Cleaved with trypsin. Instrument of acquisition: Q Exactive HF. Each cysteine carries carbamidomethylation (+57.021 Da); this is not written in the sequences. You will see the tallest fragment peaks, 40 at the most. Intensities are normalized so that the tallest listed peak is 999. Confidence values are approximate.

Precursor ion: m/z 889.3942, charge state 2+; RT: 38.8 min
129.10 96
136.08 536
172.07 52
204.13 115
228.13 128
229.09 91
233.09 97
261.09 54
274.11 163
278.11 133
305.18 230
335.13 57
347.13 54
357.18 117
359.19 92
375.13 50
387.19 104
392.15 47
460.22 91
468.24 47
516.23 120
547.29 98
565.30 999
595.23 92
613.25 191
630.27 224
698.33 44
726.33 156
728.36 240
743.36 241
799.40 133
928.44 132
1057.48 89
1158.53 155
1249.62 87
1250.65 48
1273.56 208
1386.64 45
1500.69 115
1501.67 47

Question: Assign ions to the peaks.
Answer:
129.10 y1-H2O
136.08 imm. Y
172.07 int(NG)
204.13 y2
228.13 int(GGL)
229.09 int(NGG)
261.09 b2-NH3
278.11 b2
305.18 y3
335.13 b3
375.13 b4-NH3
387.19 int(GLDT)
392.15 b4
468.24 y4
547.29 y5-H2O
565.30 y5
728.36 y6
799.40 y7
928.44 y8
1057.48 y9
1158.53 y10
1273.56 y11
1386.64 y12
1500.69 y14

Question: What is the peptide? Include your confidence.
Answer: YNGGLDTEEAYPYTGK (90%)